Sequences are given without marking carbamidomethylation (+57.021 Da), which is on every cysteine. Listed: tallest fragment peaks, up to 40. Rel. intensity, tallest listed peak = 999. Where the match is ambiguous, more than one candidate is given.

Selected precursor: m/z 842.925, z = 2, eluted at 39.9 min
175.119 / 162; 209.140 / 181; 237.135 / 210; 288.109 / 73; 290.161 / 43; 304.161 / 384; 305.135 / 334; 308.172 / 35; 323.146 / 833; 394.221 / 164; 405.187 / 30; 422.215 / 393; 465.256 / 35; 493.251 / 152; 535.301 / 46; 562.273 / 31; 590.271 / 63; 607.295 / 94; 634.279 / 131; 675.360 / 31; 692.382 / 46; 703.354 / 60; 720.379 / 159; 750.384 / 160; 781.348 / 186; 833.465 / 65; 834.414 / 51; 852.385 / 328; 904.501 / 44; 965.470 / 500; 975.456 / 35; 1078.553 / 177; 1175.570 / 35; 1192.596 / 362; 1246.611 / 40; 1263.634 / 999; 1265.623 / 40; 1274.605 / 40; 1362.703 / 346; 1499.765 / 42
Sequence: GQHVANILAFSQDER [very high]
Modifications: none | Calculated mass: 1683.8329 Da | Matched intensity: 95% | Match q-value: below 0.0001 | Protein: DNA gyrase subunit A (gyrA, Q0RUP1) | Stretches of unproven order: G1-Q2, S11-D13
Peaks accounted for:
  175.119 y1+
  304.161 y2+
  634.279 y5+
  781.348 y6+
  852.385 y7+
  965.470 y8+
  1078.553 y9+
  1192.596 y10+
  1263.634 y11+
  1362.703 y12+
  1499.765 y13+
  750.384 y13++
  323.146 b3+
  422.215 b4+
  493.251 b5+
  607.295 b6+
  720.379 b7+
  833.465 b8+
  904.501 b9+
  1175.570 y10-NH3+
  1246.611 y11-NH3+
  305.135 b3-H2O+
  405.187 b4-NH3+
  590.271 b6-NH3+
  703.354 b7-NH3+
  394.221 a4+
  465.256 a5+
  692.382 a7+
  834.414 prec-NH3++
  209.140 int(HV-CO)
  237.135 int(HV)
  308.172 int(HVA)

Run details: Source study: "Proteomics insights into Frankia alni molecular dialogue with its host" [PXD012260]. Biological source: Frankia alni ACN14a. The sample: strain: ACN14a. The proteins were cleaved with trypsin. Instrument: Q Exactive.